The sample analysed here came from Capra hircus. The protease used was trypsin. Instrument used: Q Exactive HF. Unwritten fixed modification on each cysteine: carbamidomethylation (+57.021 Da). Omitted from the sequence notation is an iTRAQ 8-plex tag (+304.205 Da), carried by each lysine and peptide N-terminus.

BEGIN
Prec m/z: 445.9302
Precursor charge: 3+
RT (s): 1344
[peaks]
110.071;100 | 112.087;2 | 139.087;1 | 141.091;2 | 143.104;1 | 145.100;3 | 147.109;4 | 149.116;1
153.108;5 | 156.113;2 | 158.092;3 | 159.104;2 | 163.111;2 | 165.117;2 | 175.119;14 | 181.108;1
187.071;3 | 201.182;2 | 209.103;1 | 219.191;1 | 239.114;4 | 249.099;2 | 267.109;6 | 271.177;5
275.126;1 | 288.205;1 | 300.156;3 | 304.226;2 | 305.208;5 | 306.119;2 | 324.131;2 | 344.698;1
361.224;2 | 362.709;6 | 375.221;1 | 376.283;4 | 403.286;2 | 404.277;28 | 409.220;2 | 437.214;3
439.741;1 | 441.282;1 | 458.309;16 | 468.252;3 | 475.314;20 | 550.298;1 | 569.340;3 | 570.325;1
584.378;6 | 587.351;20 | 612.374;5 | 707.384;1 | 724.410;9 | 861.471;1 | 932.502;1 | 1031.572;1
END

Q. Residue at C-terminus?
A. Arginine [R].

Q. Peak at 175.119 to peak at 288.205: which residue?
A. Taking the difference yields 113.086, in agreement with leucine or isoleucine (L/I), residue mass 113.084.

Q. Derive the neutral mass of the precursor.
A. Computed: 1334.769 Da. Method: (m/z − 1.00728) × 3.

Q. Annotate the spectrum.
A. 175.119 = y1+; 288.205 = y2+; 458.309 = y4+; 587.351 = y5+; 724.410 = y6+; 362.709 = y6++; 861.471 = y7+; 932.502 = y8+; 404.277 = b1+; 475.314 = b2+; 612.374 = b3+; 375.221 = b4++; 439.741 = b5++; 468.252 = b6++; 158.092 = y1-NH3+; 271.177 = y2-NH3+; 441.282 = y4-NH3+; 569.340 = y5-H2O+; 570.325 = y5-NH3+; 707.384 = y6-NH3+; 376.283 = a1+; 584.378 = a3+; 181.108 = int AH-CO; 187.071 = int EG; 209.103 = int AH; 239.114 = int HE-CO; 249.099 = int HE-H2O; 267.109 = int HE; 275.126 = int HH; 300.156 = int EGL; 306.119 = int HEG-H2O; 324.131 = int HEG; 437.214 = int HEGL; 110.071 = immonium H; 112.087 = immonium R-NH3

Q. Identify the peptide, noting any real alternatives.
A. VAHHEGLIR
How sure: confident
Also possible: none in contention

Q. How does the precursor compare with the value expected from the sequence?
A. Since the calculated m/z is 445.9315, the error works out to -2.8 ppm.

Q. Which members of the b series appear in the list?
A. b1, b2, b3, b4, b5 and b6.